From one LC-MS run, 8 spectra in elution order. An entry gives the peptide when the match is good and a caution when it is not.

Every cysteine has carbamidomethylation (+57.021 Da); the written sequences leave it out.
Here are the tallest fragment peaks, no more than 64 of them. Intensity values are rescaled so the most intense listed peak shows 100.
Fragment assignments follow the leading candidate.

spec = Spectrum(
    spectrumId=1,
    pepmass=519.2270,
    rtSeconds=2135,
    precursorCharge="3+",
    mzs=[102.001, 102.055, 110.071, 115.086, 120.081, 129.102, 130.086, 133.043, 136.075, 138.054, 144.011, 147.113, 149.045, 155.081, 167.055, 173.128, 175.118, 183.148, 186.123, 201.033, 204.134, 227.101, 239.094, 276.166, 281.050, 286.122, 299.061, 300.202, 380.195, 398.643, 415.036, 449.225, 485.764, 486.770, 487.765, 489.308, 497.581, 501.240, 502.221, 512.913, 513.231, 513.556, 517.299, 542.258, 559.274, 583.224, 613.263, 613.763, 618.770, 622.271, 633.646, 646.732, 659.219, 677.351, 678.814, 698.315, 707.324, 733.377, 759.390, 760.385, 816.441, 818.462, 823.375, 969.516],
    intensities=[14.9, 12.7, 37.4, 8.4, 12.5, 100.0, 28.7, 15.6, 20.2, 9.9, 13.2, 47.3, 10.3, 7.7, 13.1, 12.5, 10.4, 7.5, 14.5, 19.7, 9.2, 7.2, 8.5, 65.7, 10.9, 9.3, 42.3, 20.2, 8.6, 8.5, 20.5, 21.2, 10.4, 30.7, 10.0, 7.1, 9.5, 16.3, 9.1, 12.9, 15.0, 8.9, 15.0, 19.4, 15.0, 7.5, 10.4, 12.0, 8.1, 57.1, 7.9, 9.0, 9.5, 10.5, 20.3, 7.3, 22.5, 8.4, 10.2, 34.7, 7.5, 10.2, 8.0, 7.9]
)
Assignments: no ion series assigned
Top hit: unassigned
Observed mass: 1554.659 Da

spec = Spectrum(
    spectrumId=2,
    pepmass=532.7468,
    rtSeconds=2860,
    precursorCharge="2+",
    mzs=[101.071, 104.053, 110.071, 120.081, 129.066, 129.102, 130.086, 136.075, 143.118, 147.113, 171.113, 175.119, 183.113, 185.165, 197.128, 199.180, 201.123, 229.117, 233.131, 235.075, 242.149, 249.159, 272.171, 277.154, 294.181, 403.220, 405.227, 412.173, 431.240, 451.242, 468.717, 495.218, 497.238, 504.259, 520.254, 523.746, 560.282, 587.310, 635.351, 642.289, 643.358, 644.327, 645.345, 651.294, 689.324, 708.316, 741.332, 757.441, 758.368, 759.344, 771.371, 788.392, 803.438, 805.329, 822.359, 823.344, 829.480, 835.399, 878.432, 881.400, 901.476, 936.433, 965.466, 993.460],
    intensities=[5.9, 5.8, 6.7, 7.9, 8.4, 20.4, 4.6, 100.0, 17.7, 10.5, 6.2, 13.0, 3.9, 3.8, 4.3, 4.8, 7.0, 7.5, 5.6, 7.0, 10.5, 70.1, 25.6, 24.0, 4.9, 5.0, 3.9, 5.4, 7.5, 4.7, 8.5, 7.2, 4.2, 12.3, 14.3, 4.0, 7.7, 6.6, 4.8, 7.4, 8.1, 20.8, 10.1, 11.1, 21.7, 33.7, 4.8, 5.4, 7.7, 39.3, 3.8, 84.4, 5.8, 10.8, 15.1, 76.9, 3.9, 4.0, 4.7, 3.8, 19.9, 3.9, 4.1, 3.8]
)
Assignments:
m/z 101.071: a2
m/z 104.053: Imm-M
m/z 129.066: b2
m/z 175.119: y1
m/z 242.149: b3
m/z 272.171: y2
m/z 412.173: y7^2+
m/z 468.717: y8^2+
m/z 497.238: b6-CH4SO
m/z 504.259: y4
m/z 523.746: prec-H2O^2+
m/z 651.294: y5
m/z 708.316: y6
m/z 759.344: y7-CH4SO
m/z 805.329: y7-H2O
m/z 823.344: y7
m/z 936.433: y8
Top hit: AGLN[Deamidated]GM[Oxidation]TMPR
Confidence: 80%
Alternatives: AGLN[Deamidated]GMTM[Oxidation]PR - 15%
Too few site-determining ions to place the modification firmly.
Observed mass: 1063.479 Da

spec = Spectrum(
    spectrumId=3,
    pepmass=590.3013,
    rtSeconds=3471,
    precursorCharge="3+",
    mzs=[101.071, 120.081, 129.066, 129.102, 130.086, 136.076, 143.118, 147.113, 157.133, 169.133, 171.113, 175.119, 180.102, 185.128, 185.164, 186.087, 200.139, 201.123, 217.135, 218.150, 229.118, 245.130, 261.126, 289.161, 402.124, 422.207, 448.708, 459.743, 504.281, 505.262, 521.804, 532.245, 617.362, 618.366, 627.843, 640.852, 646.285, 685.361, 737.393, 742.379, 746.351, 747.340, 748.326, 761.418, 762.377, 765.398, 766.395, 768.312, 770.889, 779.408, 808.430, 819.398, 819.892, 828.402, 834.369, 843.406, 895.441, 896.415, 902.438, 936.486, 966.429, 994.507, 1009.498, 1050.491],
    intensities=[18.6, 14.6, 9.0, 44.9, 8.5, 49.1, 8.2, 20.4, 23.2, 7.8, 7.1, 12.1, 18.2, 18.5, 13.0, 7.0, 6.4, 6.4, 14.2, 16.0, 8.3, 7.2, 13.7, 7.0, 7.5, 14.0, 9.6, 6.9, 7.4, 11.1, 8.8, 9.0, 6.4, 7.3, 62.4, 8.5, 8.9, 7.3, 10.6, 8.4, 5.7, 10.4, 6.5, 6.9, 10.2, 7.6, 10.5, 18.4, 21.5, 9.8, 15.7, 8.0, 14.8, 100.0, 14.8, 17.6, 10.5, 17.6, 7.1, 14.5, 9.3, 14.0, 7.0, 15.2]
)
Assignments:
m/z 129.102: y1-H2O
m/z 130.086: y1-NH3
m/z 147.113: y1
m/z 200.139: y2-H2O
m/z 201.123: a2
m/z 218.150: y2
m/z 229.118: b2
m/z 402.124: int N[Deamidated]GND
m/z 521.804: y10^2+
m/z 627.843: y12^2+
m/z 685.361: y13^2+
m/z 742.379: y14^2+
m/z 762.377: y15-NH3^2+
m/z 770.889: y15^2+
m/z 819.398: y16-H2O^2+
m/z 819.892: y16-NH3^2+
m/z 828.402: y16^2+
m/z 1050.491: b10-NH3
Top hit: IN[Deamidated]GNDPDAIRGALNEAK
Confidence: 99%
Modifications: deamidation on N2
Monoisotopic mass: 1767.8751 Da
Observed mass: 1767.882 Da

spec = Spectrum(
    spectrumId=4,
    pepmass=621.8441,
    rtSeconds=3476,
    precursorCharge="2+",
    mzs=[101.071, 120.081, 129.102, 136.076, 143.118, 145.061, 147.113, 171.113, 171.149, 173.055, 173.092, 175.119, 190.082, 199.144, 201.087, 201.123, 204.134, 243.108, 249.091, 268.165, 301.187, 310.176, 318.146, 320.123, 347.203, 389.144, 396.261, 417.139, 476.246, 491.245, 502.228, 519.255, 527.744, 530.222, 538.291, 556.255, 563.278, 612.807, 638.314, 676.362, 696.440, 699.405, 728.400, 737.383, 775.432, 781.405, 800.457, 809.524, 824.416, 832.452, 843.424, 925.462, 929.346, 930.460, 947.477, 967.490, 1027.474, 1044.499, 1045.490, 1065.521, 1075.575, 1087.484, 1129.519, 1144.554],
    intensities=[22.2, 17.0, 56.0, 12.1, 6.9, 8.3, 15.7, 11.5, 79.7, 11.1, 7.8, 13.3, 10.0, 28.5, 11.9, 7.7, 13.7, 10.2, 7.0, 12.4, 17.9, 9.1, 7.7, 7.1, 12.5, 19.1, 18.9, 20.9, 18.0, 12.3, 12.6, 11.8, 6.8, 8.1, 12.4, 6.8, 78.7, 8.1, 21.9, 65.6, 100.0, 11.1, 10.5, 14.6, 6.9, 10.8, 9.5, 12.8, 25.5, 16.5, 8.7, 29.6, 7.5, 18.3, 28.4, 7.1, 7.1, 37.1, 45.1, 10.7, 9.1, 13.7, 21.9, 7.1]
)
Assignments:
m/z 120.081: Imm-F
m/z 129.102: y1-H2O
m/z 147.113: y1
m/z 204.134: y2
m/z 301.187: y3
m/z 417.139: b4-NH3
m/z 530.222: b5-NH3
m/z 696.440: y7
m/z 809.524: y8
Top hit: NN[Deamidated]GFIPGIKPGK
Confidence: 65%
Observed mass: 1241.674 Da

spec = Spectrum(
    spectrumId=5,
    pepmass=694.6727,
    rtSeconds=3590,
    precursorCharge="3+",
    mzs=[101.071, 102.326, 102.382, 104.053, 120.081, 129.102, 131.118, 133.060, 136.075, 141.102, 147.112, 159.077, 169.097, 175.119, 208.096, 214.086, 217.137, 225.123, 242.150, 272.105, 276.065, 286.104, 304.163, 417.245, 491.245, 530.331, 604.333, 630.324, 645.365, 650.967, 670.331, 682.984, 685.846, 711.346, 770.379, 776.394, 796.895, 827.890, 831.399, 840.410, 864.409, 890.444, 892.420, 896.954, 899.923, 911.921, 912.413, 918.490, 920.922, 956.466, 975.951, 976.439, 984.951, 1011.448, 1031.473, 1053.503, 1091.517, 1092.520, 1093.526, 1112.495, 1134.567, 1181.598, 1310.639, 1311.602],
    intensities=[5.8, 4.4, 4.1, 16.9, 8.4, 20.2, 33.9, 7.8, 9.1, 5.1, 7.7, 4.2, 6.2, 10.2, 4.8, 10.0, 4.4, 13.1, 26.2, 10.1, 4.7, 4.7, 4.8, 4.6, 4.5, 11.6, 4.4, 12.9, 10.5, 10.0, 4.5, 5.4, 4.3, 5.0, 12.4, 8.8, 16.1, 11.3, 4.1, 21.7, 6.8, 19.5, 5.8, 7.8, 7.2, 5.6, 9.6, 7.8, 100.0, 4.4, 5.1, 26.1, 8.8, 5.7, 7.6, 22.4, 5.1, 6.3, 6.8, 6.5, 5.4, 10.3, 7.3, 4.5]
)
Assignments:
m/z 104.053: Imm-M
m/z 120.081: Imm-F
m/z 129.102: y1-H2O
m/z 147.112: y1
m/z 159.077: b2
m/z 272.105: b3-H2O
m/z 796.895: y15^2+
m/z 831.399: y16-H2O^2+
m/z 840.410: y16^2+
m/z 896.954: y17^2+
m/z 1134.567: y11
Top hit: ASMISPDFVGHTVAVHN[Deamidated]GNK
Confidence: 65%
Alternatives: ASMISPDFVGHTVAVHNGN[Deamidated]K - 10%
Too few site-determining ions to place the modification firmly.
Observed mass: 2080.996 Da

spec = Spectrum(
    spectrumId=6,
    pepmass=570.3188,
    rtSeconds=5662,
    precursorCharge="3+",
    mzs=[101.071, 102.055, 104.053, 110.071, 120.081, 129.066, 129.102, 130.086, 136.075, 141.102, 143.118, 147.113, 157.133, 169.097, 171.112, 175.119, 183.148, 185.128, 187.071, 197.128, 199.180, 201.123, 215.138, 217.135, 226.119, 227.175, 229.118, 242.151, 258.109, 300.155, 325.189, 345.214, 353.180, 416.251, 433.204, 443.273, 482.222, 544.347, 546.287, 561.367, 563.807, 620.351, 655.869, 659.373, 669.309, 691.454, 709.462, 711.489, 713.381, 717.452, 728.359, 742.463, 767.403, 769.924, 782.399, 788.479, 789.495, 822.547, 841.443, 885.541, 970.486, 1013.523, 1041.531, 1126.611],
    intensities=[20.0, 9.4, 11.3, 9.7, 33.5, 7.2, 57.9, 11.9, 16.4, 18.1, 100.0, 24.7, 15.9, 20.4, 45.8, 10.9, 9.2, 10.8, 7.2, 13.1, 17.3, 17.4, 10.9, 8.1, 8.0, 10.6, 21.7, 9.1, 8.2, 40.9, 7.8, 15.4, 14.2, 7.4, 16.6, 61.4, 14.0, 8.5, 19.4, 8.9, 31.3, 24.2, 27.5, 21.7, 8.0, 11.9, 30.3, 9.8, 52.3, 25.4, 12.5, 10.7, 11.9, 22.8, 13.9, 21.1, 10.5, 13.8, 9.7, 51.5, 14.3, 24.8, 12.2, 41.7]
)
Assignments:
m/z 129.102: y1-H2O
m/z 130.086: y1-NH3
m/z 143.118: a2
m/z 147.113: y1
m/z 171.112: b2
m/z 300.155: int IDA
m/z 345.214: y3
m/z 416.251: y4
m/z 544.347: y5
m/z 563.807: y11^2+
m/z 620.351: y12^2+
m/z 655.869: y13^2+
m/z 659.373: y6
m/z 713.381: y14^2+
m/z 769.924: y15^2+
m/z 1013.523: y10
m/z 1126.611: y11
Top hit: GIIDAILD[Dehydrated]GSIDKAPTK
Confidence: 50%
Alternatives: GIIDAILDGS[Dehydrated]IDKAPTK - 35%
Too few site-determining ions to place the modification firmly.
Observed mass: 1707.935 Da

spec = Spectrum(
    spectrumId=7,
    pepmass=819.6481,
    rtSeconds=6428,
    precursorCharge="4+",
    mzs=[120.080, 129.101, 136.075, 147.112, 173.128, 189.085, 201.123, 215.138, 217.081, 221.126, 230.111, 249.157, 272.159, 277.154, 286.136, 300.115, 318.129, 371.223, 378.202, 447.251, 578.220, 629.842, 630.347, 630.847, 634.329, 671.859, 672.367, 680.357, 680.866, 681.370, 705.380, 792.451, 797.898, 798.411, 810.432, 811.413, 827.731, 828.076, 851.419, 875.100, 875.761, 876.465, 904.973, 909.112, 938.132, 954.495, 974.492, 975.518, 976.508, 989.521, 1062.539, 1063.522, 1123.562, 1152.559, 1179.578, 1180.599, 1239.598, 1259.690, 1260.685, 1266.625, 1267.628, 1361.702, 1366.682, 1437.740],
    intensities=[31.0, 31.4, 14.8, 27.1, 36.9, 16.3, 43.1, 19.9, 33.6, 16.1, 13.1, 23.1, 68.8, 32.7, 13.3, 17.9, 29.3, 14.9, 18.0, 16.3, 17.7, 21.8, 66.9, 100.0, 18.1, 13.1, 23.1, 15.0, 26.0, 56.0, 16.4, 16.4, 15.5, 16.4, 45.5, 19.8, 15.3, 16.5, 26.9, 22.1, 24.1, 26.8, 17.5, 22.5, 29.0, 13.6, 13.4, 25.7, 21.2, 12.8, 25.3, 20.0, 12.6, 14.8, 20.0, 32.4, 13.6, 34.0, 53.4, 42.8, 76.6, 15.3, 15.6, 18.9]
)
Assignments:
m/z 120.080: Imm-F
m/z 129.101: y1-H2O
m/z 147.112: y1
m/z 189.085: a2
m/z 217.081: b2
m/z 300.115: b3-H2O
m/z 318.129: b3
m/z 797.898: y14^2+
m/z 827.731: y22^3+
m/z 851.419: y23^3+
m/z 875.100: y24^3+
m/z 904.973: y16^2+
m/z 954.495: y17^2+
m/z 1062.539: y19^2+
m/z 1063.522: y29^3+
m/z 1267.628: y23-H2O^2+
Top hit: SETFSTAADNQSEVTIHVLQGERPM[Oxidation]AAQNK
Confidence: 35%
Observed mass: 3274.563 Da

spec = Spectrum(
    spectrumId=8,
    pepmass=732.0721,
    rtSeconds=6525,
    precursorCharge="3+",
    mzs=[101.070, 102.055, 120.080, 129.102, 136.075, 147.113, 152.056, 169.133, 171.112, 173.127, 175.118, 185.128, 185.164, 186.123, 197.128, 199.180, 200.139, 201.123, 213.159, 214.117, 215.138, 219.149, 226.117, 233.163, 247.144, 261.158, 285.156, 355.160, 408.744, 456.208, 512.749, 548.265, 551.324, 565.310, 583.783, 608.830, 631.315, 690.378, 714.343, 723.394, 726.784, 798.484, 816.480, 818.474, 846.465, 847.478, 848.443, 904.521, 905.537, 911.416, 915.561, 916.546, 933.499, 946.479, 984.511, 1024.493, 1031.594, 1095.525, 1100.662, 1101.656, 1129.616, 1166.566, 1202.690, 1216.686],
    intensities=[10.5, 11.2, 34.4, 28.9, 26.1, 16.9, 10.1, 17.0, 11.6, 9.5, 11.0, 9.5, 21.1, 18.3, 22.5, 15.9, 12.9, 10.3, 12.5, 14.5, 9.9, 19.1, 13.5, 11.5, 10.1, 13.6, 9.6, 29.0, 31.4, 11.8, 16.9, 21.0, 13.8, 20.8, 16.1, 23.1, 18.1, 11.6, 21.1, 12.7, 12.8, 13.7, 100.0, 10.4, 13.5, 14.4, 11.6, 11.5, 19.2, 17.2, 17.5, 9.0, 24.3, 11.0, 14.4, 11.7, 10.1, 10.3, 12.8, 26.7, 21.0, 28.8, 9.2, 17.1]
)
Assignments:
m/z 102.055: Imm-E
m/z 129.102: y1-H2O
m/z 147.113: y1
m/z 185.164: a2
m/z 213.159: b2
m/z 408.744: y8^2+
m/z 816.480: y8
m/z 911.416: b9
m/z 1024.493: b10
m/z 1095.525: b11
m/z 1166.566: b12
Top hit: VID[Dehydrated]GATNEELAALVPTIAISSK
Confidence: 15%
Alternatives: VIDGAT[Dehydrated]NEELAALVPTIAISSK - 10%; VIDGATNE[Dehydrated]ELAALVPTIAISSK - 5%; VIDGATNEE[Dehydrated]LAALVPTIAISSK - 5%
Too few site-determining ions to place the modification firmly.
Observed mass: 2193.194 Da

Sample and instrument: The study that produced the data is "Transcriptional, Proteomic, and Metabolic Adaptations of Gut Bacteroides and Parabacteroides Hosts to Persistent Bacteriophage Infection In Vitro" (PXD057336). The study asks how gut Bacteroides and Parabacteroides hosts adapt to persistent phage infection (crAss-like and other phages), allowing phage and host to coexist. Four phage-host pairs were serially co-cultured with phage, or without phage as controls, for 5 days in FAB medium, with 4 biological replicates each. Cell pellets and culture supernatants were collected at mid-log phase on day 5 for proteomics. The peptides come from proteins digested with trypsin. Fragmentation was carried out by HCD, with Orbitrap Exploris 480 as the instrument.